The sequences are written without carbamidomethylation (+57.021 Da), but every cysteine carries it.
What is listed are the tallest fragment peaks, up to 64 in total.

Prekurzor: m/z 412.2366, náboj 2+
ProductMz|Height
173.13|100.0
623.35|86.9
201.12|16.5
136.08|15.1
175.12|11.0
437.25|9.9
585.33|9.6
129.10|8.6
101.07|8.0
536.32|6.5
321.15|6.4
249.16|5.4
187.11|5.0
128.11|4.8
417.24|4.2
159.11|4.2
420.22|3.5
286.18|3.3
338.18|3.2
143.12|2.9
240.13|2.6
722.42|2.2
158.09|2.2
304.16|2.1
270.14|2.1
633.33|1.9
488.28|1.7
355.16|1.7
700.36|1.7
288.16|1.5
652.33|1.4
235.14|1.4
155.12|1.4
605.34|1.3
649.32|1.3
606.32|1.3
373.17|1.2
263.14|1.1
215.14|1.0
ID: TVSVVYR
Probability: 0.99
Modifications: none; Elemental formula: C37H62N10O11; Monoisotopic mass: 822.4600 Da; Mass error: -1.6 ppm; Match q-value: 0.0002; From protein: Uncharacterized protein (AXG93_163s1290, A0A176VFC2); Position in protein: 155-161; Taxon: Marchantia polymorpha
Identified fragments:
mz,ion
136.08,imm(Y)
158.09,y1-NH3
159.11,internal VS-CO
173.13,a2
175.12,y1
187.11,internal VS
201.12,b2
235.14,internal VY-CO
263.14,internal VY
270.14,b3-H2O
286.18,internal VSV
288.16,b3
321.15,y2-NH3
338.18,y2
420.22,y3-NH3
437.25,y3
536.32,y4
605.34,y5-H2O
606.32,y5-NH3
623.35,y5
722.42,y6

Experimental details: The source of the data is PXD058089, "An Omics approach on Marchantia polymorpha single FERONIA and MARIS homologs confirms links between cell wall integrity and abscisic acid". Biological source: Marchantia polymorpha. Recorded for this sample: run type: fraction series; material: thallus with rhizoids; pooled conditions: Tak-1, Tak-2, Mpfer-1, Mpmri-1; extract: strong cation exchange fractionation; fraction: SCX fraction 7. Protease for the digest: trypsin. Which instrument and fragmentation? Q Exactive Plus and HCD.